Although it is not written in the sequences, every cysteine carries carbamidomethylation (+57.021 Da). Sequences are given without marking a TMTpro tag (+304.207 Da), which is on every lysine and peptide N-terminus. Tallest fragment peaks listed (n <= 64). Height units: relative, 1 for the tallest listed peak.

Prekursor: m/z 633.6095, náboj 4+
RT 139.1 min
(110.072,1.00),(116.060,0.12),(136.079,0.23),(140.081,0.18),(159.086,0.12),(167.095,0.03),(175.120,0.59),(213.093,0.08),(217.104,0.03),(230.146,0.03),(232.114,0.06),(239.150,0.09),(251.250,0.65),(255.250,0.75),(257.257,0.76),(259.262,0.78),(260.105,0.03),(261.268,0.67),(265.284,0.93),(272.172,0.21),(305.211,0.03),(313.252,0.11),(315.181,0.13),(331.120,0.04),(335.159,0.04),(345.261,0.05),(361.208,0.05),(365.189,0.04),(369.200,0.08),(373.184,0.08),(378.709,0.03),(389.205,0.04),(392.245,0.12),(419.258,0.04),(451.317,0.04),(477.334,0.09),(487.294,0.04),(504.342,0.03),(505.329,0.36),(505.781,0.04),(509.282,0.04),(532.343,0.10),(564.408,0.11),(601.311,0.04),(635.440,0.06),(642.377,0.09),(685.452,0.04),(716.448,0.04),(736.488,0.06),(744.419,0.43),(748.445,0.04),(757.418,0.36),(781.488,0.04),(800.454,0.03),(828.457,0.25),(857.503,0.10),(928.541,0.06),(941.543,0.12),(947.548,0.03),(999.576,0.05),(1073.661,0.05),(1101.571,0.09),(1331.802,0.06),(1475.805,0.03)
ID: SLHDALCVLAQTVKDPR - 99%
Elemental formula: C98[13C]14H189N27[15N]4O32S
Monoisotopic mass: 2530.4187 Da
Precursor error: -3.9 ppm
Matched intensity: 29%
Cleavages seen: 9 of 16
Taxon: Cricetulus griseus
Order not fixed by the main ion series: H3-D4, L9-D15
Labelled peaks: 175.120 is y1, 272.172 is y2, 1331.802 is y9, 392.245 is b1, 505.329 is b2, 757.418 is b4, 828.457 is b5, 941.543 is b6, 1101.571 is b7, 477.334 is a2, 110.072 is imm H
Apparently also in the isolation window: NLPDLAAYTALK/3 at m/z 633.38, with 532.343 is b2, 564.408 is y2, 635.440 is y3, 736.488 is y4, 744.419 is b4, 857.503 is b5, 928.541 is b6, 999.576 is b7

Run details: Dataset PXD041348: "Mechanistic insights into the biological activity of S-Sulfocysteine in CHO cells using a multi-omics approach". Sample from Cricetulus griseus. Recorded for this sample: run type: fraction series; strain: CHO-K1 GS; material: cells; extract: tryptic peptides, high pH reversed-phase fraction; fraction: fraction 4. The protease here was trypsin. Spectra from timsTOF Pro.